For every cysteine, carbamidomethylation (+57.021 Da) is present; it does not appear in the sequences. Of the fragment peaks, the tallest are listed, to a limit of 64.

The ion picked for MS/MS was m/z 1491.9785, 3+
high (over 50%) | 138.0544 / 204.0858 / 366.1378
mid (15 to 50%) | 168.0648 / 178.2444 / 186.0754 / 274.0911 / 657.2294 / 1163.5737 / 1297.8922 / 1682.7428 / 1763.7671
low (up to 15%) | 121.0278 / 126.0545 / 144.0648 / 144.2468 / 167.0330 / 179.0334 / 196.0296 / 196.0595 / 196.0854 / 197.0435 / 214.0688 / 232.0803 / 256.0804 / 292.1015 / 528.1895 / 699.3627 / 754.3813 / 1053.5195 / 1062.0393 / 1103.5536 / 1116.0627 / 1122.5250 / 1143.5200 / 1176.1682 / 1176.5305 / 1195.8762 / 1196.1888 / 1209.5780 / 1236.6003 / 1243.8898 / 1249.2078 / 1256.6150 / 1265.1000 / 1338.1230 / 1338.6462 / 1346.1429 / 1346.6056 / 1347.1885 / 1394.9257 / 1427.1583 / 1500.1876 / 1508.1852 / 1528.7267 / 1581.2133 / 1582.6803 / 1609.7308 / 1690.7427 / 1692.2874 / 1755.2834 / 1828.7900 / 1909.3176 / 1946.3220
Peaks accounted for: none
Top candidate: none found

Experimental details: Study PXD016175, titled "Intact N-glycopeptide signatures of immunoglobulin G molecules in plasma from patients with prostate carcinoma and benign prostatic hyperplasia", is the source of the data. Sampled organism(s): Homo sapiens. Recorded for this sample: material: blood plasma, purified IgG; clinical group: prostate carcinoma; extract: HILIC N-glycopeptide enrichment. Proteins were cut into peptides with trypsin. Mass spectrometer Orbitrap Fusion Lumos, fragmentation HCD.